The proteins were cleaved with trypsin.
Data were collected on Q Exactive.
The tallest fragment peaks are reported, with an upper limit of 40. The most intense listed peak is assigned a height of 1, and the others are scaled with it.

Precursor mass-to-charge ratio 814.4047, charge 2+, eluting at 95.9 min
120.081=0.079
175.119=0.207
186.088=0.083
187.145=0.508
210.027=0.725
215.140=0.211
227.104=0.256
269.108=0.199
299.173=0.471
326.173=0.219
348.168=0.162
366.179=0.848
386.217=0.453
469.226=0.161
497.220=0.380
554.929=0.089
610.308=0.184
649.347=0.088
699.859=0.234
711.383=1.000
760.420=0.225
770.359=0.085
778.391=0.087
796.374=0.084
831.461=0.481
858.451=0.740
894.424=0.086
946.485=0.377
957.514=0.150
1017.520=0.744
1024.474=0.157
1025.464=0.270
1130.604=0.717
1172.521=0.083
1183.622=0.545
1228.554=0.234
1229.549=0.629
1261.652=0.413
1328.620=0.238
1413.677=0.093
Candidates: {"TLDDPEVFPVEPGGR": "95%"}
Chemical formula: C72H110N18O25 | Monoisotopic mass: 1626.7890 Da | Precursor mass error: +3.6 ppm | Matched intensity: 33% | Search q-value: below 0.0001
Peak identities:
immonium F: 120.081
y(1)+: 175.119
a(2)+: 187.145
b(2)+: 215.140
int(PEV): 326.173
y(4)+: 386.217
y(7)+: 711.383
b(7)+: 770.359
y(8)+: 858.451
y(9)+: 957.514
y(11)+: 1183.622
y(13)+: 1413.677
Further peaks fit a co-eluting peptide: LDHMLADAGGMQLVR (2+, m/z 813.91): b(3)+ 366.179, b(4)+ 497.220, b(5)+ 610.308, y(7)+ 760.420, b(7)+ 796.374, y(9)+ 946.485, y(10)+ 1017.520, y(11)+ 1130.604, y(12)+ 1261.652